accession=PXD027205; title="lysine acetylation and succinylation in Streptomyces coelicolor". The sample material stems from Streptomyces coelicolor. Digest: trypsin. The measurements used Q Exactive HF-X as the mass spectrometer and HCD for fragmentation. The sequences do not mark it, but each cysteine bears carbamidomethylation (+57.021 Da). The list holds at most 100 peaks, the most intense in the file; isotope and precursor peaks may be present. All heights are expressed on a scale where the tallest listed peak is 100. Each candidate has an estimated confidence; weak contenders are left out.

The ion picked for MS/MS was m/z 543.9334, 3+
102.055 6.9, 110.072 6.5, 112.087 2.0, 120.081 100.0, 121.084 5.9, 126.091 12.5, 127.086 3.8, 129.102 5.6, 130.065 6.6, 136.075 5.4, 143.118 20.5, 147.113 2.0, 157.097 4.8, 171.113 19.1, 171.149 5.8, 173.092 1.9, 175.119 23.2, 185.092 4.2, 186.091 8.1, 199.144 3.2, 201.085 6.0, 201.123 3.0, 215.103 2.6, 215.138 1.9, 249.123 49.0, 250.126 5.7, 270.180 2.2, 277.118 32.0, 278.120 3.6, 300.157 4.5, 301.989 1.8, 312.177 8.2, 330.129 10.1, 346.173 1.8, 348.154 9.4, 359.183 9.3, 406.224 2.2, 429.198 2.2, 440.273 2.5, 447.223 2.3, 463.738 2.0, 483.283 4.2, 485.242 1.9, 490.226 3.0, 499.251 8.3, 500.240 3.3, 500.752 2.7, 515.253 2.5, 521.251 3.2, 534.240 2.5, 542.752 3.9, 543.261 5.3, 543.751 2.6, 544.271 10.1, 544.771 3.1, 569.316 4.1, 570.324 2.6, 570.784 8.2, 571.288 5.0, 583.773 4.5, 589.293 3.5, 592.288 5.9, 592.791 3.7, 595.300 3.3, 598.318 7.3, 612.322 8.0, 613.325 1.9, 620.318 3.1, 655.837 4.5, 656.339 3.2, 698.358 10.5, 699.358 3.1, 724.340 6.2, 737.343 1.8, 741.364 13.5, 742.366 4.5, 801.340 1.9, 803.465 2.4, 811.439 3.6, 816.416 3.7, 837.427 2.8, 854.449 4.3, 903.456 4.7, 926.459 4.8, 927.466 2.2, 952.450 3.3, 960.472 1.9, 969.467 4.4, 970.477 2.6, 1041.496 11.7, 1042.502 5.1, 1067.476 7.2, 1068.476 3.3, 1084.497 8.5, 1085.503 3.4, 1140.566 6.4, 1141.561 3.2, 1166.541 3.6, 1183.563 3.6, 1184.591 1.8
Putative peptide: unidentified
Measured neutral mass: 1628.778 Da